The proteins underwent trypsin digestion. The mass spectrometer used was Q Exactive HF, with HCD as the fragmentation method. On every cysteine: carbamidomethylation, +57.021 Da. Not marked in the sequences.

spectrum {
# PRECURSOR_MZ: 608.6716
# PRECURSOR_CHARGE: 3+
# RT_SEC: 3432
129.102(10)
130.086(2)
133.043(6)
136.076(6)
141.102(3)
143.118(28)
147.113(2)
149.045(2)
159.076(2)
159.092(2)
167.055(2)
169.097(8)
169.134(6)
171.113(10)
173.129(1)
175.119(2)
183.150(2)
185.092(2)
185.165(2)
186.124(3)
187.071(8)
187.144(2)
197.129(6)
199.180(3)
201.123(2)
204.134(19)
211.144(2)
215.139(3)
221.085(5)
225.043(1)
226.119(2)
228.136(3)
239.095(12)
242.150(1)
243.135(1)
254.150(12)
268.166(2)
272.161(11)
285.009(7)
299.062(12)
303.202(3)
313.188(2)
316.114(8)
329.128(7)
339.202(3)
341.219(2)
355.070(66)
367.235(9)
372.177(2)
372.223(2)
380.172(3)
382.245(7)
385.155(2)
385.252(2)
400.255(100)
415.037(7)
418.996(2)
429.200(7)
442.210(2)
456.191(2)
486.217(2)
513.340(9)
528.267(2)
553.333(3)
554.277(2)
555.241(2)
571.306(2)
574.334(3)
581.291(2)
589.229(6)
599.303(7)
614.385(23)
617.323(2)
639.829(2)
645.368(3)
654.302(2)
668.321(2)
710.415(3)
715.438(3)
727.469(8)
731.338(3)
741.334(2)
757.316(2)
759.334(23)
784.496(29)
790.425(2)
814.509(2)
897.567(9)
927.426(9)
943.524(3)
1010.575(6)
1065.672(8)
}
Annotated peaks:
147.113,y1 +K
204.134,y2 +G
303.202,y3 +V
400.255,y4 +P
513.340,y5 +I
614.385,y6 +T
727.469,y7 +I
784.496,y8 +G
897.567,y9 +L
1065.672,y11 +PA
171.113,b2 +AV
228.136,b3 +G
486.217,b5 +EE
599.303,b6 +L
759.334,b7 +C
927.426,b9 +PA
129.102,y1-H2O
130.086,y1-NH3
186.124,y2-H2O
382.245,y4-H2O
790.425,y15-NH3 2+
581.291,b6-H2O
741.334,b7-H2O
143.118,a2
571.306,a6
731.338,a7
141.102,internal PA-CO
159.076,internal GE-CO
169.097,internal PA
169.134,internal PV-CO
183.150,internal IP-CO
187.071,internal GE
187.144,internal IT-CO
197.129,internal PV
211.144,internal IP
215.139,internal IT
242.150,internal ALG
243.135,internal EL
254.150,internal PVG
272.161,internal GIT
316.114,internal GEE
329.128,internal CPA
339.202,internal PALG
367.235,internal IPVG
372.177,internal EEL
429.200,internal GEEL
442.210,internal LCPA
553.333,internal PALGIT
133.043,immonium C(cam)
Peptide candidates:
1. AVGEELCPALGITIPVGK: confident
Monoisotopic mass: 1822.9863 Da
Precursor mass error: +3.7 ppm
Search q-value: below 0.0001
Observed mass: 1822.993 Da
Residues the ladder does not order: A1-V2, P8-A9